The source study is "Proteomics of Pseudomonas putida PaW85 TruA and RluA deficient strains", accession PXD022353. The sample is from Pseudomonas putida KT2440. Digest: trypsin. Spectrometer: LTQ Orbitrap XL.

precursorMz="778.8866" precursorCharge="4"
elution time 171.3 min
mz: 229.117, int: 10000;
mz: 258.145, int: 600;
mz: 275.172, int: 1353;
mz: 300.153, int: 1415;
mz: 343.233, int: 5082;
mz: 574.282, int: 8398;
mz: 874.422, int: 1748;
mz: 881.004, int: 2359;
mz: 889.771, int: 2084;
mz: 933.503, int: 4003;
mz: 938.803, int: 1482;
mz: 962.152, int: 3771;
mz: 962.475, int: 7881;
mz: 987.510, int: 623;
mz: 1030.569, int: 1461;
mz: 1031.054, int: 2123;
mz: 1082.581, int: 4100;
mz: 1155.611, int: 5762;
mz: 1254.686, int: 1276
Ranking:
#1 VEAFNNAQDHFVSYVHVGAAAEHYLPVK, weak
Precursor neutral mass: 3111.517 Da
Labelled peaks: y3 343.233, y11 1155.611, y12 1254.686, y26+++ 962.152, b2 229.117, b3 300.153, b8 874.422